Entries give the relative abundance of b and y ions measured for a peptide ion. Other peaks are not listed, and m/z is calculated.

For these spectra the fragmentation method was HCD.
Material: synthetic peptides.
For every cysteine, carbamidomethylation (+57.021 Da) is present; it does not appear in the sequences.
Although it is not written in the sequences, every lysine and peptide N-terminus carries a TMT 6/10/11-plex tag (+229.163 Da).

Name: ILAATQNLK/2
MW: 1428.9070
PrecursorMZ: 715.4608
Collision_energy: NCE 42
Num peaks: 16
343.254 999 b1
376.276 549 y1
456.338 659 b2
489.360 230 y2
527.375 509 b3
598.413 300 b4
603.403 200 y3
699.460 120 b5
731.461 110 y4
827.519 80 b6
832.509 120 y5
903.546 100 y6
941.562 90 b7
974.583 90 y7
1054.646 30 b8
1087.667 90 y8

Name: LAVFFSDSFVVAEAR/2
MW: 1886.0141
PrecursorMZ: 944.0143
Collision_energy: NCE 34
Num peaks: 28
175.119 320 y1
246.156 549 y2
343.254 729 b1
375.199 40 y3
414.291 999 b2
446.236 90 y4
513.360 699 b3
545.304 60 y5
644.373 50 y6
660.428 400 b4
791.441 60 y7
807.497 180 b5
878.473 729 y8
894.529 70 b6
993.500 80 y9
1009.556 240 b7
1080.532 220 y10
1096.588 160 b8
1227.600 280 y11
1243.656 130 b9
1342.724 110 b10
1374.669 440 y12
1441.793 50 b11
1473.737 220 y13
1512.830 20 b12
1544.774 310 y14
1641.873 30 b13
1712.910 50 b14

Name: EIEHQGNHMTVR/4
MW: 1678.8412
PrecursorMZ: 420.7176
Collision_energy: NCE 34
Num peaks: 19
175.119 849 y1
215.116 40 y5^3
274.187 210 y2
322.171 140 y5^2
359.213 460 b1
369.703 200 b4^2
375.235 999 y3
407.703 60 y7^2
433.732 230 b5^2
462.243 250 b6^2
472.297 400 b2
506.276 769 y4
519.264 490 b7^2
587.794 110 b8^2
601.339 859 b3
738.398 180 b4
757.377 50 y6
814.399 100 y7
942.457 50 y8

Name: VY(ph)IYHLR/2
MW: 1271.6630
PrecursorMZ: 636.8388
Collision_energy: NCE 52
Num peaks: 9
175.119 999 y1
288.203 230 y2
329.239 919 b1
425.262 110 y3
572.268 869 b2
588.325 60 y4
685.352 210 b3
701.409 20 y5
848.416 60 b4

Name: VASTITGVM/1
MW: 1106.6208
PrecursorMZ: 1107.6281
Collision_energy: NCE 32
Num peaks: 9
329.239 400 b1
400.276 370 b2
407.196 20 y4
487.308 380 b3
588.355 999 b4
701.440 769 b5
802.487 549 b6
859.509 739 b7
958.577 579 b8

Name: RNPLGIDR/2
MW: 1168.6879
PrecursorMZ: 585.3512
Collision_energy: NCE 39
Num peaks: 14
175.119 999 y1
290.146 30 y2
355.729 20 b4^2
384.240 70 b5^2
386.271 160 b1
403.230 10 y3
440.782 30 b6^2
460.251 30 y4
498.295 340 b7^2
500.314 100 b2
670.388 160 y6
784.431 120 y7
880.557 40 b6
995.584 370 b7

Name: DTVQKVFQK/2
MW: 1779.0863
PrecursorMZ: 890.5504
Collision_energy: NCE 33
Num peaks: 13
345.197 270 b1
376.276 480 y1
446.245 90 b2
504.334 190 y2
618.397 140 y6^2
638.887 150 b7^2
651.403 230 y3
702.916 220 b8^2
718.456 999 y8^2
750.471 140 y4
1030.630 230 b5
1129.698 240 b6
1276.767 150 b7